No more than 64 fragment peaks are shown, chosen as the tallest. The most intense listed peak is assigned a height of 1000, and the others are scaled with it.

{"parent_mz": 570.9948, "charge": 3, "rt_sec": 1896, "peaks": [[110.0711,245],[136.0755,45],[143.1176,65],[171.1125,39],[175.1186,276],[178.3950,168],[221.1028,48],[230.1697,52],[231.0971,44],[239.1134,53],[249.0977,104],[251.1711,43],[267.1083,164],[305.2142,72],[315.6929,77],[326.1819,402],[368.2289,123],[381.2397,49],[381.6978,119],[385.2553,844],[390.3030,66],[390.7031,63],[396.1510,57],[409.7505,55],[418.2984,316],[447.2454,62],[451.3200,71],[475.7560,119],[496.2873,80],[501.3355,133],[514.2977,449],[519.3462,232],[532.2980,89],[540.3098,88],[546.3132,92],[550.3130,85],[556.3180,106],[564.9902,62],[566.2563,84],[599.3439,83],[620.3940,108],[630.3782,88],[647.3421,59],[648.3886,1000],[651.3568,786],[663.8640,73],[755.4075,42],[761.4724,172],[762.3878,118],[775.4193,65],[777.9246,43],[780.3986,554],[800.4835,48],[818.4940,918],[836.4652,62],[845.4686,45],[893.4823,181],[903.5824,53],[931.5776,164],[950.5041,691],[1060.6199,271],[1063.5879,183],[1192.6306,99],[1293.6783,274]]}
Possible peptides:
  [TMTpro]-ITELGLEHEPLR (prob. 99%)
PTMs: a TMTpro tag on the N-terminus
Monoisotopic mass: 1709.9637 Da
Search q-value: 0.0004
Protein match: NADPH-dependent alpha-keto amide reductase (YDL124W, Q07551)
Protein positions: 284-295
Species: Saccharomyces cerevisiae
Measured neutral mass: 1709.963 Da
Assignments:
- imm H, 110.0711
- int(LG-CO), 143.1176
- int(LG), 171.1125
- y1, 175.1186
- int(TE), 231.0971
- int(EH-CO), 239.1134
- int(EH-H2O), 249.0977
- int(EH), 267.1083
- whole tag, 305.2142
- y5++, 326.1819
- y3-NH3, 368.2289
- y6-H2O++, 381.6978
- y3, 385.2553
- a1, 390.3030
- y6++, 390.7031
- int(EHE), 396.1510
- b1, 418.2984
- y7++, 447.2454
- y8++, 475.7560
- y4-H2O, 496.2873
- b2-H2O, 501.3355
- y4, 514.2977
- b2, 519.3462
- y9++, 532.2980
- prec-H2O+++, 564.9902
- b8++, 599.3439
- a3, 620.3940
- b3-H2O, 630.3782
- y11++, 647.3421
- b3, 648.3886
- y5, 651.3568
- b9++, 663.8640
- b4, 761.4724
- y6-H2O, 762.3878
- y6, 780.3986
- b5-H2O, 800.4835
- b5, 818.4940
- y7, 893.4823
- a6, 903.5824
- b6, 931.5776
- y8, 950.5041
- b7, 1060.6199
- y9, 1063.5879
- y10, 1192.6306
- y11, 1293.6783

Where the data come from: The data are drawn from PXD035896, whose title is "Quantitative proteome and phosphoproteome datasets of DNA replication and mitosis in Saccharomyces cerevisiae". This sample is of Saccharomyces cerevisiae origin. Sample conditions: strain: W303; material: cells; genotype: wild type; medium: YEPD (yeast extract, peptone, glucose); method: TMT isobaric labelling. Digestion protease: trypsin. Fragmentation used: HCD.